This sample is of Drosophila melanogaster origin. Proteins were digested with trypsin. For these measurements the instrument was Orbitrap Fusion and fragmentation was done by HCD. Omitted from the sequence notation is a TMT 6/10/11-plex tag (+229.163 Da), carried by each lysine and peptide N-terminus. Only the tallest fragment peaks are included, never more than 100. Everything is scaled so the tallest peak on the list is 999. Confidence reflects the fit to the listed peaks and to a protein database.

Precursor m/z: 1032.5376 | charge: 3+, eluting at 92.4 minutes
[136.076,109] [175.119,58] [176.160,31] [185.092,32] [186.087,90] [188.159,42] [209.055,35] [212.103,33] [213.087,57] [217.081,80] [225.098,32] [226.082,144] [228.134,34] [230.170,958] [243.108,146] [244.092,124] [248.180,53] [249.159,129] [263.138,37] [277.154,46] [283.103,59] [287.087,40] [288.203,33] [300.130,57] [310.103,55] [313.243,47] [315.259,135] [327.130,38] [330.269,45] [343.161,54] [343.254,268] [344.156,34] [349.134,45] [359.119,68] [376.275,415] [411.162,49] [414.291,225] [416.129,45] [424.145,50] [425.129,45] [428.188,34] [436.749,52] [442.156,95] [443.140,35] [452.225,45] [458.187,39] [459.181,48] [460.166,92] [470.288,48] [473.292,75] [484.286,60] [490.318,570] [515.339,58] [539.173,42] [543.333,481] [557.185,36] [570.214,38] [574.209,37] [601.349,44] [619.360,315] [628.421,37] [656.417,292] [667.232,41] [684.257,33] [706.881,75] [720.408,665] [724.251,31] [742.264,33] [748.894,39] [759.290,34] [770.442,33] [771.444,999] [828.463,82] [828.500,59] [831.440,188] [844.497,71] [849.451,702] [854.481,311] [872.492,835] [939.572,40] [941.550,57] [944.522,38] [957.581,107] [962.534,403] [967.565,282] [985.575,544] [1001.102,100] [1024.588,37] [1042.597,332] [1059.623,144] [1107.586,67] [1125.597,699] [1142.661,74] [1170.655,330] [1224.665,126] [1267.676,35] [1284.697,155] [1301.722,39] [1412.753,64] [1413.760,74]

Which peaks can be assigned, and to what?
376.275 -> y1, 490.318 -> y2, 619.360 -> y3, 720.408 -> y4, 849.451 -> y5, 962.534 -> y6, 1125.597 -> y7, 1224.665 -> y8, 343.254 -> b1, 414.291 -> b2, 543.333 -> b3, 656.417 -> b4, 771.444 -> b5, 872.492 -> b6, 985.575 -> b7, 1042.597 -> b8, 1170.655 -> b9, 1284.697 -> b10, 1412.753 -> b11, 473.292 -> y2-NH3, 601.349 -> y3-H2O, 831.440 -> y5-H2O, 944.522 -> y6-H2O, 1107.586 -> y7-H2O, 854.481 -> b6-H2O, 967.565 -> b7-H2O, 1024.588 -> b8-H2O, 1267.676 -> b10-NH3, 315.259 -> a1, 515.339 -> a3, 628.421 -> a4, 844.497 -> a6, 957.581 -> a7, 1142.661 -> a9, 186.087 -> int GQ, 217.081 -> int DT, 228.134 -> int QV, 243.108 -> int QN, 244.092 -> int DQ, 249.159 -> int YI-CO, 263.138 -> int VY, 277.154 -> int YI, 300.130 -> int GQN, 343.161 -> int DQV, 344.156 -> int NQT, 359.119 -> int DDQ, 428.188 -> int GQNQ, 458.187 -> int DDQV, 459.181 -> int NQTD, 460.166 -> int QTDD, 136.076 -> immonium Y, 230.170 -> intact tag, 1413.760 -> b11 isotope

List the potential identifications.
IAELDTLGQNQTDDQVYIETENK
P(correct): 0.90

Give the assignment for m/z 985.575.
m/z 985.575, ion b7, the first 7 residues (IAELDTL), charge 1+.